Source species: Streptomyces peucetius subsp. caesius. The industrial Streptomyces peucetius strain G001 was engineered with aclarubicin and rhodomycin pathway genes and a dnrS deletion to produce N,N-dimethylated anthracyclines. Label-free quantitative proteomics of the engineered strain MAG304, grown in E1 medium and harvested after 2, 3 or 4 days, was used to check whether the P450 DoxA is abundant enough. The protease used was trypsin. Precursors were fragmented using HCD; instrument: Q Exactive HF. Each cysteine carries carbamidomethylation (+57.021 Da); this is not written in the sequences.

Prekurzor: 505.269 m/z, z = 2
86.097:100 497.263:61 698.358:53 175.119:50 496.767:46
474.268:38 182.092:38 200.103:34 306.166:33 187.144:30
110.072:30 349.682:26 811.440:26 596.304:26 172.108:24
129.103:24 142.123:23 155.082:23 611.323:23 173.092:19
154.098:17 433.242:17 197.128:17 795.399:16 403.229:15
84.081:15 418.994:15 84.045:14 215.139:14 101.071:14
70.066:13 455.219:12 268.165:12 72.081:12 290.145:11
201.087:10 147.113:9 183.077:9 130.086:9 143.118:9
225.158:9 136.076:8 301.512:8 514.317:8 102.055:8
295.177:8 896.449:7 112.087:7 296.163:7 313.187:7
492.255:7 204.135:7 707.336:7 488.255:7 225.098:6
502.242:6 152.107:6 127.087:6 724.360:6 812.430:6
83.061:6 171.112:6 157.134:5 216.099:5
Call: LTAQYSQAK
Match probability: 99%
PTMs: none; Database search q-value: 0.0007; From protein: Transport permease protein (OGH68_32825, A0ABY6IG89); Position in protein: 64-72; Taxon: Streptomyces peucetius
Annotated peaks:
Imm-Q-NH3	84.045
Imm-K-NH3	84.081
Imm-L/I	86.097
Imm-Q	101.071
y1-H2O	129.103
y1-NH3	130.086
Imm-Y	136.076
y1	147.113
a2	187.144
b2-H2O	197.128
b2	215.139
b3-H2O	268.165
y5-NH3++	290.145
y4	433.242
y5	596.304
y6-NH3	707.336
y6	724.360
y7	795.399
y8	896.449